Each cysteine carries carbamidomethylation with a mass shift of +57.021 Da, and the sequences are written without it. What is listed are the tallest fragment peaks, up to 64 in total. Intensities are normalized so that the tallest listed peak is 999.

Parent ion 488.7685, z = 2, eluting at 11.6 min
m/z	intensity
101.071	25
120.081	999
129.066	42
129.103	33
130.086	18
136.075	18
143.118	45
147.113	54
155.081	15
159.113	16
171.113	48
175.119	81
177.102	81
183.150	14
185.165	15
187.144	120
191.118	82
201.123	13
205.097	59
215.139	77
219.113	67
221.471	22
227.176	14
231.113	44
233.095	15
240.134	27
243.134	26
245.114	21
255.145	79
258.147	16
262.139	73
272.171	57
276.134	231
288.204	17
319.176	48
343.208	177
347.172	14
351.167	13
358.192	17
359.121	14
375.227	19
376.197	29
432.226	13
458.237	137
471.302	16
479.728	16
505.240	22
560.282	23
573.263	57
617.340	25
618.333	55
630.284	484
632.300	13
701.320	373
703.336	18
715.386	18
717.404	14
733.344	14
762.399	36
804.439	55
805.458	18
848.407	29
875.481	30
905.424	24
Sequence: TLEAVASTGK
Reliability: 90%
Modified residues: none | Elemental formula: C41H73N11O16 | Calculated monoisotopic mass: 975.5237 Da | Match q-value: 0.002 | Measured neutral mass: 975.522 Da | Residues whose order the peaks leave open: E3-G9
Fragment matches:
187.144  a2
215.139  b2
147.113  y1
762.399  y8
129.103  y1-18
875.481  y9
130.086  y1-17

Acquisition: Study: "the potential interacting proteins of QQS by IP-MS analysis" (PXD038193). Source organism: Arabidopsis thaliana. Enzyme used for proteolysis: trypsin. Acquired on LTQ with HCD.